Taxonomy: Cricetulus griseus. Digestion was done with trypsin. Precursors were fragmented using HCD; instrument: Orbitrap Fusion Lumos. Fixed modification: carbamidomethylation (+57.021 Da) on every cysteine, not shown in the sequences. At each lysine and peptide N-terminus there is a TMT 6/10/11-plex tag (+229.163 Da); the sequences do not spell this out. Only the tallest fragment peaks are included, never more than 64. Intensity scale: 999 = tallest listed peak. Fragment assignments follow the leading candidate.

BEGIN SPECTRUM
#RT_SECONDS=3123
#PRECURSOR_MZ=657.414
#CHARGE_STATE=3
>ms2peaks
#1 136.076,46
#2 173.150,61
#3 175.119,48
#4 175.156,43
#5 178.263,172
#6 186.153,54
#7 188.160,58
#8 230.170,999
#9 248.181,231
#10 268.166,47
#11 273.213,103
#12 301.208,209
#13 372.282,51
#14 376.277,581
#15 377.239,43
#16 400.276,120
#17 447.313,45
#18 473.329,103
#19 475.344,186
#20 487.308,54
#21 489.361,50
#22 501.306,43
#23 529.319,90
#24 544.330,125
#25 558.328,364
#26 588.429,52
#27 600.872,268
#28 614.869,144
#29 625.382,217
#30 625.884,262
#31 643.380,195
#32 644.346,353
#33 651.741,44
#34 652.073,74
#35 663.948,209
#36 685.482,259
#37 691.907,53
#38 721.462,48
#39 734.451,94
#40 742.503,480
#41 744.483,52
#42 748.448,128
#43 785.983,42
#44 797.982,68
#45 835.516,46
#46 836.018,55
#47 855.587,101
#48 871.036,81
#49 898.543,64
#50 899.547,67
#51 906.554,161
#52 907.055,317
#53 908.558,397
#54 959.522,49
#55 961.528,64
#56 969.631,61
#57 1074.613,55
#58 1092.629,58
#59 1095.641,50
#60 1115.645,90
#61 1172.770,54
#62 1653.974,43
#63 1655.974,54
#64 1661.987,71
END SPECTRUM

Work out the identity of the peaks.
376.28 y1 +K, 475.34 y2 +V, 588.43 y3 +L, 685.48 y4 +P, 742.50 y5 +G, 855.59 y6 +I, 969.63 y7 +N, 663.95 y8²⁺ +K, 721.46 y9²⁺ +D, 785.98 y10²⁺ +E, 835.52 y11²⁺ +V, 301.21 b1 +A, 400.28 b2 +V, 529.32 b3 +E, 644.35 b4 +D, 501.31 b5²⁺ +K, 1115.65 b6 +N, 558.33 b6²⁺, 614.87 b7²⁺ +I, 643.38 b8²⁺ +G, 691.91 b9²⁺ +P, 748.45 b10²⁺ +L, 797.98 b11²⁺ +V, 273.21 a1, 372.28 a2, 651.74 parent-NH3³⁺, 268.17 int. IGP, 230.17 cleaved tag, 652.07 parent-NH3³⁺+i, 836.02 y11²⁺+i

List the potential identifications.
  AVEDKNIGPLVK	99%